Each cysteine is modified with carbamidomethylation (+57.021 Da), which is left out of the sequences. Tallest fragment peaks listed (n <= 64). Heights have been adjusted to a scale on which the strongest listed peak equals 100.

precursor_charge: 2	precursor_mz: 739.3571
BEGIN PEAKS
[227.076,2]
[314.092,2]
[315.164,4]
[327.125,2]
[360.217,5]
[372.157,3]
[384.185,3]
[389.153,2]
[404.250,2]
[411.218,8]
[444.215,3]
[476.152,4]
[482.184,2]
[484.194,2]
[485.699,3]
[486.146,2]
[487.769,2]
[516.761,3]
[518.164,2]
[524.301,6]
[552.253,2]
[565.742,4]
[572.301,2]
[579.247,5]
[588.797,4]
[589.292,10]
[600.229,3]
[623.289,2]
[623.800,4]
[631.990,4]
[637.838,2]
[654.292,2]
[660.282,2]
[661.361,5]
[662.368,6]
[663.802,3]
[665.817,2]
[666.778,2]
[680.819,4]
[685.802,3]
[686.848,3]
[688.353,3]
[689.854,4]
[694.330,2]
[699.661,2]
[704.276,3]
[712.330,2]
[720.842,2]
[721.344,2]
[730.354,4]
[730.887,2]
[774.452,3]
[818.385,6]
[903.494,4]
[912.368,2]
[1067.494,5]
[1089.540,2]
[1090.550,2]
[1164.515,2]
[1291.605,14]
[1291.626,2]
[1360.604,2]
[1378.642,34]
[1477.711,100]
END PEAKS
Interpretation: VSDSGEELHIYTK
ID confidence: firm
Modifications: none; Bond coverage: 10 of 12; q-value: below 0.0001; Neutral mass: 1476.700 Da
Fragment matches:
BEGIN PEAKS
[227.076,2] <unknown>
[314.092,2] <unknown>
[315.164,4] <unknown>
[327.125,2] <unknown>
[360.217,5] <unknown>
[372.157,3] <unknown>
[384.185,3] <unknown>
[389.153,2] <unknown>
[404.250,2] <unknown>
[411.218,8] <y3>
[444.215,3] <unknown>
[476.152,4] <unknown>
[482.184,2] <unknown>
[484.194,2] <unknown>
[485.699,3] <unknown>
[486.146,2] <unknown>
[487.769,2] <unknown>
[516.761,3] <y8(2+)>
[518.164,2] <unknown>
[524.301,6] <y4>
[552.253,2] <unknown>
[565.742,4] <unknown>
[572.301,2] <unknown>
[579.247,5] <unknown>
[588.797,4] <y10(2+)>
[589.292,10] <unknown>
[600.229,3] <unknown>
[623.289,2] <unknown>
[623.800,4] <unknown>
[631.990,4] <unknown>
[637.838,2] <unknown>
[654.292,2] <unknown>
[660.282,2] <unknown>
[661.361,5] <y5>
[662.368,6] <unknown>
[663.802,3] <unknown>
[665.817,2] <unknown>
[666.778,2] <unknown>
[680.819,4] <y12-18(2+)>
[685.802,3] <unknown>
[686.848,3] <unknown>
[688.353,3] <unknown>
[689.854,4] <unknown>
[694.330,2] <unknown>
[699.661,2] <unknown>
[704.276,3] <b7>
[712.330,2] <unknown>
[720.842,2] <unknown>
[721.344,2] <unknown>
[730.354,4] <precursor-18(2+)>
[730.887,2] <unknown>
[774.452,3] <y6>
[818.385,6] <unknown>
[903.494,4] <y7>
[912.368,2] <unknown>
[1067.494,5] <b10>
[1089.540,2] <y9>
[1090.550,2] <y9 isotope>
[1164.515,2] <unknown>
[1291.605,14] <unknown>
[1291.626,2] <y11>
[1360.604,2] <y12-18>
[1378.642,34] <y12>
[1477.711,100] <precursor>
END PEAKS

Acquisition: Proteins were cut into peptides with trypsin.